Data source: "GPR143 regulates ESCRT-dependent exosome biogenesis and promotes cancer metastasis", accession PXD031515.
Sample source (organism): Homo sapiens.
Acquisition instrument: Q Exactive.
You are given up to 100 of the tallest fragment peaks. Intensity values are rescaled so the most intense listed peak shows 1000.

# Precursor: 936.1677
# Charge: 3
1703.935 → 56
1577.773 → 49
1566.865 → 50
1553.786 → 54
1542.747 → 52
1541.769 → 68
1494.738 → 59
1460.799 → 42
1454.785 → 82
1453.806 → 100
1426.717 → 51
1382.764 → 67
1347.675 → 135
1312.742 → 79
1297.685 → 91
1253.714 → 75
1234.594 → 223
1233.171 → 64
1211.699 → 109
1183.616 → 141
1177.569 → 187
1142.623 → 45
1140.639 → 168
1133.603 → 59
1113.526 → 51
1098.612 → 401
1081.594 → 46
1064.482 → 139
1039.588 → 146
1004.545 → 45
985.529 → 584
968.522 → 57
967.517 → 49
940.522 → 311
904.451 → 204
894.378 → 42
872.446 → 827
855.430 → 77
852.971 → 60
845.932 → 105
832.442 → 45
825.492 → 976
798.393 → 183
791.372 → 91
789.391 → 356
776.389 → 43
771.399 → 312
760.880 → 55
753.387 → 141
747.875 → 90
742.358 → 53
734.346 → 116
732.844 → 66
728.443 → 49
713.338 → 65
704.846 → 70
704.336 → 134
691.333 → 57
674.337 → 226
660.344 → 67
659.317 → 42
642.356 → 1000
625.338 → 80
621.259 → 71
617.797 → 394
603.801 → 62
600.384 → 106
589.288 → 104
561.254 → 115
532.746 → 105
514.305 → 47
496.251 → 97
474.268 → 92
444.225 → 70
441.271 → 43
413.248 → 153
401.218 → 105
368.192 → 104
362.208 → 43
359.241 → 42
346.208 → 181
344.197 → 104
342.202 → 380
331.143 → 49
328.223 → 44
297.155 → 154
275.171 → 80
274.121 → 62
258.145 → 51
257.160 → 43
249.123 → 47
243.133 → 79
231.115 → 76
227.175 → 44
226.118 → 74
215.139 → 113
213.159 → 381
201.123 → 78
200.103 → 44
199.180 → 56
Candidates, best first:
  GLPQHEEIC(cam)LGLFTLILTEPAQAQK (high)
Modified residues: carbamidomethylation on C9
Calculated monoisotopic mass: 2805.4735 Da
Error: +2.8 ppm
Matched intensity: 61%
Cleavages seen: 16 of 24
Protein match: Integrator complex subunit 3 (INTS3, Q68E01)
Protein positions: 82-106
Observed mass: 2805.481 Da
Order taken from the database: G1-E7, P20-A21, Q24-K25
Marked peaks: 275.171 is y2, 346.208 is y3, 474.268 is y4, 642.356 is y6, 771.399 is y7, 872.446 is y8, 985.529 is y9, 1098.612 is y10, 1211.699 is y11, 1312.742 is y12, 791.372 is b7, 904.451 is b8, 1064.482 is b9, 532.746 is b9++, 1177.569 is b10, 589.288 is b10++, 1234.594 is b11, 617.797 is b11++, 1347.675 is b12, 674.337 is b12++, 1494.738 is b13, 747.875 is b13++, 798.393 is b14++, 257.160 is y2-H2O, 258.145 is y2-NH3, 753.387 is y7-H2O, 855.430 is y8-NH3, 967.517 is y9-H2O, 1081.594 is y10-NH3, 1577.773 is b14-H2O, 789.391 is b14-H2O++, 845.932 is b15-H2O++, 199.180 is int(LI-CO), 200.103 is int(AQ), 215.139 is int(TL), 226.118 is int(PQ), 227.175 is int(LI), 231.115 is int(FT-H2O), 243.133 is int(EI), 249.123 is int(FT), 274.121 is int(IC(cam)), 297.155 is int(PAQ), 328.223 is int(TLI), 331.143 is int(C(cam)LG), 344.197 is int(LFT-H2O), 362.208 is int(LFT), 368.192 is int(PAQA), 444.225 is int(IC(cam)LG), 496.251 is int(PAQAQ), 621.259 is int(PQHEE), 734.346 is int(PQHEEI), 968.522 is y9-H2O M+1